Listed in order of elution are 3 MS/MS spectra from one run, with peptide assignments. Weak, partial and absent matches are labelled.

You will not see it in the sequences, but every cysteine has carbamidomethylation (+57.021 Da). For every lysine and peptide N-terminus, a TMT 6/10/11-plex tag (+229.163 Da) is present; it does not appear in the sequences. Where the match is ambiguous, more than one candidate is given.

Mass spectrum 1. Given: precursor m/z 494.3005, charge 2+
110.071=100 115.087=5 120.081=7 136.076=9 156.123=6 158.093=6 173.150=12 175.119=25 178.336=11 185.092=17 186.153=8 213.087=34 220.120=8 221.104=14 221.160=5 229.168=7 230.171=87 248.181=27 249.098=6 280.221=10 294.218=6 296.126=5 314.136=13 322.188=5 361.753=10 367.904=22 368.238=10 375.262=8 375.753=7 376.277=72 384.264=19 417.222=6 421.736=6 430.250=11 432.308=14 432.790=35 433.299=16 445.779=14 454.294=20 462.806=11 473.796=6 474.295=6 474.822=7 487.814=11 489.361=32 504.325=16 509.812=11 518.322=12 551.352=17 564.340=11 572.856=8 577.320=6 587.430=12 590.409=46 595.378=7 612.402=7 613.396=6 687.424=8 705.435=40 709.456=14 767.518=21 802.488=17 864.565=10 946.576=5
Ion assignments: none
Possible sequences: not identified

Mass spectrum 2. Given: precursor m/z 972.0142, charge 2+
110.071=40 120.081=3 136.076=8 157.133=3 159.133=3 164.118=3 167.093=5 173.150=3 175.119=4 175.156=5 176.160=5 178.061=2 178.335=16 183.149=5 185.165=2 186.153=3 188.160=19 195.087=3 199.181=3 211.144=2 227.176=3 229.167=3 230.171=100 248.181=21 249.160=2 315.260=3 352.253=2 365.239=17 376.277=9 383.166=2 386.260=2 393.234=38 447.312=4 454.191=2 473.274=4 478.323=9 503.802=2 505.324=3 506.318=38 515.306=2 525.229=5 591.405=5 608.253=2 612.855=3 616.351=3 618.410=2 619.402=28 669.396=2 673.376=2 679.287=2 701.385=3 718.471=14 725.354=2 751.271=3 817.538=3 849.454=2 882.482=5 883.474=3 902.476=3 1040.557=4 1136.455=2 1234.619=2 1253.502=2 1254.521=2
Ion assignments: none
Possible sequences: no reliable match

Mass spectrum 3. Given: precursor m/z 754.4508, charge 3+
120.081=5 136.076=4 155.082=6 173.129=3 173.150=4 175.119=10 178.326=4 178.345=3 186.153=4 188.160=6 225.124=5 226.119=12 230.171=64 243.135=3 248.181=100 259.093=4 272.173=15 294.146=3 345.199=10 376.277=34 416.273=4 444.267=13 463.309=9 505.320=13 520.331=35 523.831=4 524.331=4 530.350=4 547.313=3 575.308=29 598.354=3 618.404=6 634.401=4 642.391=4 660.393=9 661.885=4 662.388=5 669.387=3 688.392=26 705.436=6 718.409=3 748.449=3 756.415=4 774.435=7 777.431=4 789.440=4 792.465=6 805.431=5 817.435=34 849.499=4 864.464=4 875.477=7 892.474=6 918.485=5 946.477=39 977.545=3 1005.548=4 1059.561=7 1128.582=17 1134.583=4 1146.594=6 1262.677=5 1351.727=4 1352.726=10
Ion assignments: y1 +K (376.277); y2 +S (463.309); y5 +ENA (777.431); y6 +S (864.464); y7 +L (977.545); y10++ +EIR (688.392); b1 +D (345.199); precursor-H2O+++ (748.449); cleaved tag (230.171)
Possible sequences:
#1 DLAKEIRLSENASK | 0.75

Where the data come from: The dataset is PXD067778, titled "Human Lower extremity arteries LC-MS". This sample is of Homo sapiens origin. Experimental condition: material: lower extremity artery. The protease used was trypsin. Spectra were acquired by HCD fragmentation; the instrument was TripleTOF 5600.